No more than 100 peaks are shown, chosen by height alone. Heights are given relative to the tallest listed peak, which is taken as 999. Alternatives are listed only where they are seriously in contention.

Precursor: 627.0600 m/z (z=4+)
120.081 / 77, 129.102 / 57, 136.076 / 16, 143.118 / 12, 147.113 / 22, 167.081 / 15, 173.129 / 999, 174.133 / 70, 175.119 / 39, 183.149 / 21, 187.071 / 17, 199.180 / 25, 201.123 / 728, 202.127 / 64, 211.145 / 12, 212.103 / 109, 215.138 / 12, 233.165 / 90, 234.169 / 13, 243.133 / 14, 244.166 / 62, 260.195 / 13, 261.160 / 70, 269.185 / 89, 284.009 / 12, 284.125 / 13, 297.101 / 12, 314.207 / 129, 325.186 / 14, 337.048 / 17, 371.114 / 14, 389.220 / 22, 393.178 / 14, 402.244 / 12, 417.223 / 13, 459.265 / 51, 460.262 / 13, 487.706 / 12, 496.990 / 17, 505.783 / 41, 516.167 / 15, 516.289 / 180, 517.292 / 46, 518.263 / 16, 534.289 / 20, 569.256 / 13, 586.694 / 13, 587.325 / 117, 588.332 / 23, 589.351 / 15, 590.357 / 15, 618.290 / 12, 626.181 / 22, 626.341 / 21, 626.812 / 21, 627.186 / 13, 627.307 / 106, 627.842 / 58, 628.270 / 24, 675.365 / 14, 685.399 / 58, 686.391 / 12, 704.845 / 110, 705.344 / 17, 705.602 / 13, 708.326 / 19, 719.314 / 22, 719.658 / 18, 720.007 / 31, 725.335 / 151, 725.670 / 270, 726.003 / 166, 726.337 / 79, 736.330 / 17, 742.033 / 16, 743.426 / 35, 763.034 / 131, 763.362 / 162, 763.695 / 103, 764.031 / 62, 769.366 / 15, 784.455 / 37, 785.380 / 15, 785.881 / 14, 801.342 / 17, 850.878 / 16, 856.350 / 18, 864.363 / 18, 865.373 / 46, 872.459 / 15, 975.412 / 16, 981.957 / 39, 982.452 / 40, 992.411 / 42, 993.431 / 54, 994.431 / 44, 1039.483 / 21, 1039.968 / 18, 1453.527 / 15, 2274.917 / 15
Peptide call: SLLPNYTM(+15.99)EGERPEEGVAGGLNR, probable
Modified residues: oxidation on M8
Protein match: Ribosome quality control complex subunit TCF25 (TCF25, Q9BQ70)
Location: 616-638
Neutral mass: 2504.211 Da
Order taken from the database: S1-L2, P4-M8, E9-E14, L21-N22
Annotated peaks:
mz,ion
136.076,Imm-Y
173.129,a2
174.133,a2+i
175.119,y1
183.149,internal LP-CO
187.071,internal EG
201.123,b2
202.127,b2+i
211.145,internal LP
212.103,internal PN
314.207,b3
325.186,internal LPN
402.244,y3
459.265,y4
516.289,y5
517.292,y5+i
587.325,y6
588.332,y6+i
686.391,y7
743.426,y8
785.380,y15^2
785.881,y15^2+i
872.459,y9
981.957,y18-H2O^2
982.452,y18-H2O^2+i

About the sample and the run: Biological source: Homo sapiens. Enzymatic digestion was performed using trypsin. The fragmentation method was HCD.